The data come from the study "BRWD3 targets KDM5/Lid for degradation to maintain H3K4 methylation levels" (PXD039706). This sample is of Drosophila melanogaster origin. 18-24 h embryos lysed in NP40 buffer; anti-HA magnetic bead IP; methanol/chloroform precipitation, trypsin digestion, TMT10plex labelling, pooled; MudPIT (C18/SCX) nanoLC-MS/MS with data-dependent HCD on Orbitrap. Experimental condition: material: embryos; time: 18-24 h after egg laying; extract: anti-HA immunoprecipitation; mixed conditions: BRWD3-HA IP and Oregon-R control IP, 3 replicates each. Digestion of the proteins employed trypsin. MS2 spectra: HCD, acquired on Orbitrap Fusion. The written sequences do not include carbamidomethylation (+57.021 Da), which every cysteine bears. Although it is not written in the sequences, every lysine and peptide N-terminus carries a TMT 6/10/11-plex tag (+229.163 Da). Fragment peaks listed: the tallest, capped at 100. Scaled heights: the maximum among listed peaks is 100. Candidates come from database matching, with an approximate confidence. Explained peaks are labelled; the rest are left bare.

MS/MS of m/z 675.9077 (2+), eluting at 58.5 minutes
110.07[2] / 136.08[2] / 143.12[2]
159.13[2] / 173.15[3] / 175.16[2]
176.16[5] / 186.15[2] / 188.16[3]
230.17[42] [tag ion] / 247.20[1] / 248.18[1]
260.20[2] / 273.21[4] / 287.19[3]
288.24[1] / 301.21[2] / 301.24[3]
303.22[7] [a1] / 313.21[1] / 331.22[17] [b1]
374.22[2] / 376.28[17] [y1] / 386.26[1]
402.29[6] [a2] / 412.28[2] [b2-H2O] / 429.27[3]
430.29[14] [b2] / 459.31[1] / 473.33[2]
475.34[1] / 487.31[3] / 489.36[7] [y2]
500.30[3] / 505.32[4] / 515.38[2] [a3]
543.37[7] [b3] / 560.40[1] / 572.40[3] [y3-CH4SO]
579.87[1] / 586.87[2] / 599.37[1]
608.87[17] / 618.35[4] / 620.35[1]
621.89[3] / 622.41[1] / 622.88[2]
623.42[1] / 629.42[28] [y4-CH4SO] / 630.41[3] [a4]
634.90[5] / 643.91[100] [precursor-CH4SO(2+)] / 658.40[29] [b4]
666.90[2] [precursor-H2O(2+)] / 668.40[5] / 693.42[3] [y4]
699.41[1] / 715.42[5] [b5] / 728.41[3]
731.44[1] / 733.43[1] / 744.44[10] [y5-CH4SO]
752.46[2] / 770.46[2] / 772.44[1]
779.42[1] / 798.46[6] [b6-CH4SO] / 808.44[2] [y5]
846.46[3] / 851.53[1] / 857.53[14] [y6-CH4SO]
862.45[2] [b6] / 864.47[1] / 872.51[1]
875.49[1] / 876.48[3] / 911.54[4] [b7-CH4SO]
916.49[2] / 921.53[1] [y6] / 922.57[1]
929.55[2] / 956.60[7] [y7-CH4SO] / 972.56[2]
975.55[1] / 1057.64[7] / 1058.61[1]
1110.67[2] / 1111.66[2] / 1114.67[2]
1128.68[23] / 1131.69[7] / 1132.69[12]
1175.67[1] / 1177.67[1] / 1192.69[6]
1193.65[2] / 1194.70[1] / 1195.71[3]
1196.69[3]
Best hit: TVLDGM(ox)LK, probability 99%
Chemical formula: C54[13C]8H109N11[15N]2O17S; Error: +1.1 ppm; Matched intensity: 62%; Bond coverage: 7 of 7; Measured neutral mass: 1349.801 Da